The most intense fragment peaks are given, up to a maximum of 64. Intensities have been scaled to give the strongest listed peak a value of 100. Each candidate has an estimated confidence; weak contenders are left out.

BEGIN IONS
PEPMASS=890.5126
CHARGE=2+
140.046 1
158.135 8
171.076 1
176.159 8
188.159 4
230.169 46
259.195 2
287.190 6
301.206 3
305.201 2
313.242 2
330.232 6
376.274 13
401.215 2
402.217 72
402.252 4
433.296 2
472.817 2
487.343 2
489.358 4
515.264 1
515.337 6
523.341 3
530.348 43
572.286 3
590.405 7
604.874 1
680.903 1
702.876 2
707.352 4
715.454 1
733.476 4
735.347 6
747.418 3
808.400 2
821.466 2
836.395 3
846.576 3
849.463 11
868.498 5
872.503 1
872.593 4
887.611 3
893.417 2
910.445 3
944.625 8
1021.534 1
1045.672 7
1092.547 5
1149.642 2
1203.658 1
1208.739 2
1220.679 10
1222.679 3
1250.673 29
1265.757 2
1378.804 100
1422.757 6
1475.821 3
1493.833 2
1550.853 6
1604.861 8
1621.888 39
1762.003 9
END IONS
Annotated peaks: 376.274 is y1, 433.296 is y2, 530.348 is y3, 887.611 is y4, 944.625 is y5, 472.817 is y5++, 1045.672 is y6, 523.341 is y6++, 1208.739 is y7, 604.874 is y7++, 1265.757 is y8, 1378.804 is y9, 1493.833 is y10, 747.418 is y10++, 287.190 is b1, 402.217 is b2, 515.264 is b3, 572.286 is b4, 735.347 is b5, 836.395 is b6, 893.417 is b7, 1250.673 is b8, 702.876 is b10++, 680.903 is y9-H2O++, 1475.821 is y10-H2O, 259.195 is a1, 707.352 is a5, 808.400 is a6, 1222.679 is a8, 171.076 is internal P[Oxidation]G, 849.463 is internal P[Oxidation]GYTGK[TMT6plex], 230.169 is tag ion
Peptide matches:
1. [TMT6plex]-GDP[Oxidation]GYTGK[TMT6plex]PGK[TMT6plex] - 90%
PTMs: a TMT 6/10/11-plex tag on the N-terminus, oxidation on P3, a TMT 6/10/11-plex tag on K8 and a TMT 6/10/11-plex tag on K11
Chemical formula: C71[13C]12H133N16[15N]3O23
Bond coverage: 10 of 10
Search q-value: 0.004
Protein: Uncharacterized protein (NEMVEDRAFT_v1g222512, A7T5A0)
Taxon: Nematostella vectensis
Precursor neutral mass: 1779.011 Da
Order not shown by the fragments: none

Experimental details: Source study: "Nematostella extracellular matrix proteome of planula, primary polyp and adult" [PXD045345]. Sample source (organism): Nematostella vectensis. Recorded for this sample: material: decellularized mesoglea (extracellular matrix). The protein sample was treated with trypsin for digestion. Acquisition was done on Q Exactive.